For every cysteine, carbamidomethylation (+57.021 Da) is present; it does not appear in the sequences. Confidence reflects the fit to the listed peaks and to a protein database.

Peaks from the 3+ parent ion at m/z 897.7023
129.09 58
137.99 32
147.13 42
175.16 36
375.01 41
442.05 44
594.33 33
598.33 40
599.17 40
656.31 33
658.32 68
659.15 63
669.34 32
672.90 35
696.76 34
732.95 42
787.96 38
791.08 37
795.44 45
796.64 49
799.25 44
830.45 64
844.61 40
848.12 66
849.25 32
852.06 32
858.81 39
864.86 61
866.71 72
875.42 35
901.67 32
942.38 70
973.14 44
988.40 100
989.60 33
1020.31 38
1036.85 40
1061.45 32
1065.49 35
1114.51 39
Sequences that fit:
- DGGSGDDSVGIGDENPSGSSAATN(+0.98)GHDSK: 75%
Marked peaks:
* 129.09 = y_1-H2O
* 147.13 = y_1
* 658.32 = y_6
* 830.45 = y_8
* 866.71 = y_18^2
* 901.67 = y_9
* 988.40 = y_10

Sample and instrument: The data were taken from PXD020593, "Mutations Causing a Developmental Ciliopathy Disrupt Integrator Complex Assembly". Organisms in this study: Drosophila melanogaster and Homo sapiens. The study identifies INTS13 germline variants in families with an oral-facial-digital ciliopathy and tests how they affect Integrator complex assembly. These runs are affinity pull-downs from nuclear extracts of S2 cells expressing tagged wild-type INTS13, the two patient-derived INTS13 variants, or INTS15, compared with control pull-downs, to identify co-purifying Integrator subunits. Experimental condition: strain: S2. Protease: trypsin. Recorded on Orbitrap Fusion. MS2 resolution: low (0.5 m/z tolerance).